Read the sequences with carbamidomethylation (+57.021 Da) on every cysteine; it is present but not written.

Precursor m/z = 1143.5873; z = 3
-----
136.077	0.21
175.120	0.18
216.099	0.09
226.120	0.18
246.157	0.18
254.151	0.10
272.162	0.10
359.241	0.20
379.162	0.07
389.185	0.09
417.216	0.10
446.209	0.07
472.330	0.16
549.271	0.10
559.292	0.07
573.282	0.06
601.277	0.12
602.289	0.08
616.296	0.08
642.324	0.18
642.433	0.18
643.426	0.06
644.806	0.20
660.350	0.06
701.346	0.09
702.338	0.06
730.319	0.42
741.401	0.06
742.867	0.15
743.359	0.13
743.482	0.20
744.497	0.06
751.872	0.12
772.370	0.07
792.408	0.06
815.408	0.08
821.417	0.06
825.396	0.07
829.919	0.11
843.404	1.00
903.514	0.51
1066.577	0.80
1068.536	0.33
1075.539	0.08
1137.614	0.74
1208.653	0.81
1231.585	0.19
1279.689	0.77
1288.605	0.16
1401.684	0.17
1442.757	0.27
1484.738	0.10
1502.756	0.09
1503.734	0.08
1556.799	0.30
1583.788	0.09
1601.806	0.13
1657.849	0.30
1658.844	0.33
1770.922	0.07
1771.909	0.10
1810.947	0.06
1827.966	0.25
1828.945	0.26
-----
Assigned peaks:
- y1, 175.120
- y2, 246.157
- y3, 359.241
- y4, 472.330
- y6, 642.433
- y7, 743.482
- y8, 903.514
- y9, 1066.577
- y10, 1137.614
- y11, 1208.653
- y12, 1279.689
- y13, 1442.757
- y14, 1556.799
- y15, 1657.849
- y16, 1770.922
- y17, 1827.966
- b6, 601.277
- b7, 730.319
- b8, 843.404
- b11, 1231.585
- b11 2+, 616.296
- b12, 1288.605
- b12 2+, 644.806
- b13, 1401.684
- b13 2+, 701.346
- b14 2+, 751.872
- b15, 1601.806
- b16 2+, 829.919
- b17, 1771.909
- b20 2+, 1075.539
- b5-H2O, 446.209
- b8-H2O, 825.396
- b14-H2O, 1484.738
- b14-H2O 2+, 742.867
- b14-NH3 2+, 743.359
- b15-H2O, 1583.788
- b15-H2O 2+, 792.408
- a6, 573.282
- a8, 815.408
- internal TN, 216.099
- internal PQ, 226.120
- internal GLT-H2O, 254.151
- internal GLT, 272.162
- internal TNY, 379.162
- internal PQY, 389.185
- internal PQYGL, 559.292
- Imm-Y, 136.077
- y15 M+1, 1658.844
Possible sequences:
* ASAYAHELPQYGLTVGLTNYAAAYCTGLLLAR [99%]
Modifications: only the fixed ones
Molecular formula: C155H238N40O46S
Error: +4.8 ppm
Matched intensity: 86%
Bonds covered: 23 of 31
Precursor neutral mass: 3427.740 Da
Residues whose order the peaks leave open: A1-H6, P9-Y11, G27-L28

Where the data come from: Species: Arabidopsis thaliana. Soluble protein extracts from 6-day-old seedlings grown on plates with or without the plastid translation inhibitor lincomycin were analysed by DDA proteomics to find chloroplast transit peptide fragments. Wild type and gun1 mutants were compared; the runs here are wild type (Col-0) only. Conditions of this sample: strain: Col-0; genotype: wild type; material: seedlings (cotyledons); treatment: lincomycin; time: 6 days after sowing; extract: soluble protein fraction. Protein cleavage by trypsin. The experiment used Q Exactive as its mass spectrometer.